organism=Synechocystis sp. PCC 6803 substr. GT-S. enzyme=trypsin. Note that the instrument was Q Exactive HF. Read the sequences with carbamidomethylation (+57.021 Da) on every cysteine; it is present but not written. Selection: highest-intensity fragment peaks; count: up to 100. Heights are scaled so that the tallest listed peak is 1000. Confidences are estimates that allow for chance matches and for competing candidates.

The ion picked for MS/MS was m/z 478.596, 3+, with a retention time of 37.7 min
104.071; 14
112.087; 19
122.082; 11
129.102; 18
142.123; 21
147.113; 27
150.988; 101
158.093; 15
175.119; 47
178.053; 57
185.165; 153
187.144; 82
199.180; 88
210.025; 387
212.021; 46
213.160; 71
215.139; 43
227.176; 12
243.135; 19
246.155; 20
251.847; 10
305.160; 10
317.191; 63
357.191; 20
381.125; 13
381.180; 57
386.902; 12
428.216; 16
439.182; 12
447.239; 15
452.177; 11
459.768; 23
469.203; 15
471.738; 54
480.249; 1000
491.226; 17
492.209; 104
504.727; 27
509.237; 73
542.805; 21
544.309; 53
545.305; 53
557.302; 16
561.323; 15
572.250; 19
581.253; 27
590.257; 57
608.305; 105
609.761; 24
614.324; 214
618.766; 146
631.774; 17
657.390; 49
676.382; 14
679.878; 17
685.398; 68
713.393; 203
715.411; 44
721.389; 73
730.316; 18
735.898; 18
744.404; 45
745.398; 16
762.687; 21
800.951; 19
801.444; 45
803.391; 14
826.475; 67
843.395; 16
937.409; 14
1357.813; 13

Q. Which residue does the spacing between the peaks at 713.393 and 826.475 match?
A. Between the peaks lies a gap of 113.082, matching leucine or isoleucine (L/I), for which the residue mass is 113.084.

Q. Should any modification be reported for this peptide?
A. Yes, the peptide carries oxidation on M12.

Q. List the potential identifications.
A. RAEISGVLVQSM[Oxidation]K
Estimated probability: 99%

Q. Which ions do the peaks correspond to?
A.
| m/z | ion |
|---|---|
| 147.113 | y(1) |
| 381.180 | y(3) |
| 509.237 | y(4) |
| 608.305 | y(5) |
| 721.389 | y(6) |
| 357.191 | b(3) |
| 557.302 | b(5) |
| 614.324 | b(6) |
| 713.393 | b(7) |
| 826.475 | b(8) |
| 129.102 | y(1)-18 |
| 491.226 | y(4)-18 |
| 492.209 | y(4)-17 |
| 544.309 | y(5)-64 |
| 657.390 | y(6)-64 |
| 685.398 | a(7) |
| 112.087 | immonium R-17 |